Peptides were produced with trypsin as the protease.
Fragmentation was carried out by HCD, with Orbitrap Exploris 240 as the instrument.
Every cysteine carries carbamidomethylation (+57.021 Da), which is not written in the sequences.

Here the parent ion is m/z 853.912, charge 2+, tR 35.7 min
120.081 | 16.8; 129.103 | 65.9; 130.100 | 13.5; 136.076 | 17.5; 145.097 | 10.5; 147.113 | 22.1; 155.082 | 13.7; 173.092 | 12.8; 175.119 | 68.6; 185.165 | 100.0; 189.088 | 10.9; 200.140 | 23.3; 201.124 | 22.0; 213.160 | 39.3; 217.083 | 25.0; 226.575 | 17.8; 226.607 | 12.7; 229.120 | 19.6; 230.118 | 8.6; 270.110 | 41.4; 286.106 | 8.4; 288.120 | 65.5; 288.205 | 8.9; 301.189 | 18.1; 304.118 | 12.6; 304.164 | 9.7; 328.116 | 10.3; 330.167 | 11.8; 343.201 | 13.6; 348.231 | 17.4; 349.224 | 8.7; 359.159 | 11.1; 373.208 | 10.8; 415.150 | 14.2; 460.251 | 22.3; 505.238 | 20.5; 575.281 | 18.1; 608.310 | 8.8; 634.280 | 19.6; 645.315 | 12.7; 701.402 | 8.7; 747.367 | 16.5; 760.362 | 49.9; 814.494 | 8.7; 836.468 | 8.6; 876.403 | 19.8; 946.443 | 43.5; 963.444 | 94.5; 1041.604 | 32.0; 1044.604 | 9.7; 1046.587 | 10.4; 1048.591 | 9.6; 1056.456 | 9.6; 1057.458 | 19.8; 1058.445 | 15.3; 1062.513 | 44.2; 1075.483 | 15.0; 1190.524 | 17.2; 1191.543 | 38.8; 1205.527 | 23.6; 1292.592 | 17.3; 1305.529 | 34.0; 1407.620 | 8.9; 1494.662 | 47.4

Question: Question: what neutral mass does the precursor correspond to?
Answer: It is 1705.809 Da, since (m/z − 1.00728) × 2 gives that value.

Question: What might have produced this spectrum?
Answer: LVSDTEVSELETNDR
ID confidence: 0.99

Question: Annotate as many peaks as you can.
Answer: y1 (175.12); y4 (505.24); y5 (634.28); y6 (747.37); y7 (876.40); y8 (963.44); y9 (1062.51); y10 (1191.54); y11 (1292.59); y12 (1407.62); y13 (1494.66); b2 (213.16); b6 (645.32); a2 (185.17); internal-TEV (330.17)
Probable second peptide in the scan: ATDIDDEWGQDGVER (2+, m/z 853.37): b2 (173.09); b3 (288.12); y2 (304.16); y4 (460.25); y5 (575.28); y7 (760.36); y8 (946.44); y9 (1075.48); y11 (1305.53)